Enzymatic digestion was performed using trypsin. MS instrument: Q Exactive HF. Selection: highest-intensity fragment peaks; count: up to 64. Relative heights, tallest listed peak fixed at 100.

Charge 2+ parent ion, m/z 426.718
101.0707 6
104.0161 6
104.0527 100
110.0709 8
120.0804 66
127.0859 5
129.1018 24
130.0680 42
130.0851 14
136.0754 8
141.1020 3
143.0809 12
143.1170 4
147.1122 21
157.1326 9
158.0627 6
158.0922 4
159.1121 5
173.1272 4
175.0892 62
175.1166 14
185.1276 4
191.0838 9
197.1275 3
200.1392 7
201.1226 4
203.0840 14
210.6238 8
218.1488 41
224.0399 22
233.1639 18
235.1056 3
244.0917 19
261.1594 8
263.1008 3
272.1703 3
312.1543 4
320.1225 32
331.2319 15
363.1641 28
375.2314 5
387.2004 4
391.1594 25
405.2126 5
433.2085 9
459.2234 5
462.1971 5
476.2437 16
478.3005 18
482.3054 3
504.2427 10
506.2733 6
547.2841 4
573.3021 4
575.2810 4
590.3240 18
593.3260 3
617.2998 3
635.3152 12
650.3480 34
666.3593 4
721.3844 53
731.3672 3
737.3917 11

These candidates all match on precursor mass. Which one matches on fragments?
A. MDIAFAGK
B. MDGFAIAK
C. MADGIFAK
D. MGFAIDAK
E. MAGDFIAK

Best fit: E
Looking at matched b and y ions, we get 2 for A, 4 for B, 6 for C, 3 for D and 8 for E.

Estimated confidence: 99%
Fragment assignments: y(1) = 147.1122 | y(2) = 218.1488 | y(3) = 331.2319 | y(4) = 478.3005 | y(5) = 593.3260 | y(6) = 650.3480 | y(7) = 721.3844 | b(2) = 203.0840 | y(1)-18 = 129.1018 | y(1)-17 = 130.0851 | y(2)-18 = 200.1392 | y(2)-17 = 201.1226 | a(2) = 175.0892 | IA-28 internal = 157.1326 | IA internal = 185.1276 | FI-28 internal = 233.1639 | DF-28 internal = 235.1056 | AGD internal = 244.0917 | FI internal = 261.1594 | DF internal = 263.1008 | GDF internal = 320.1225 | AGDF internal = 391.1594 | GDFI internal = 433.2085 | imm(M) = 104.0527 | imm(F) = 120.0804